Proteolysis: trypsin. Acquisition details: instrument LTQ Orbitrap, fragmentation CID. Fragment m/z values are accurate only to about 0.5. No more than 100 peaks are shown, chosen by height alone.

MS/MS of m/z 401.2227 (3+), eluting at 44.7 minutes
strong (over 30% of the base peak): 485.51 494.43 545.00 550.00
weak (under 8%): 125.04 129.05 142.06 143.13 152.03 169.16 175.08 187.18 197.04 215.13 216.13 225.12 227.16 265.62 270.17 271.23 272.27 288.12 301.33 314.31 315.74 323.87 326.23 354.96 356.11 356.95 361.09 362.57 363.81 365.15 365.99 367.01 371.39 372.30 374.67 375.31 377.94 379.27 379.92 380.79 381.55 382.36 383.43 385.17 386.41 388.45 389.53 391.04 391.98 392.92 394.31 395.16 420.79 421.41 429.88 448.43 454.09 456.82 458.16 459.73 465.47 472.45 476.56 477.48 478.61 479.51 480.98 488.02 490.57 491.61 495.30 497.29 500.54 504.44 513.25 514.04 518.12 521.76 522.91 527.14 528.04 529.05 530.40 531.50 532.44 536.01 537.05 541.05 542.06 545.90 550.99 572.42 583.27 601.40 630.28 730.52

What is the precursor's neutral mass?
Result 1200.646 Da; calc: (m/z − 1.00728) × 3.

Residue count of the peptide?
10 amino acid residues.

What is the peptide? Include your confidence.
LTEQEANKLR (99%)

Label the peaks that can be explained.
[(175.08, "y1+"), (187.18, "a2+"), (215.13, "b2+"), (429.88, "y7++"), (485.51, "y8-H2O++"), (494.43, "y8++"), (545.00, "y9++")]

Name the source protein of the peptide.
Acyl-coenzyme A oxidase (KIW84_025163, A0A9D5BAB3, Pisum sativum), residues 81 to 90.

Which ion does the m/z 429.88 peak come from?
The annotation at m/z 429.88 is y7++, which stands for the last 7 residues (QEANKLR), charge 2+.

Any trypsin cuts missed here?
Yes, 1; the enzyme did not cut after K8.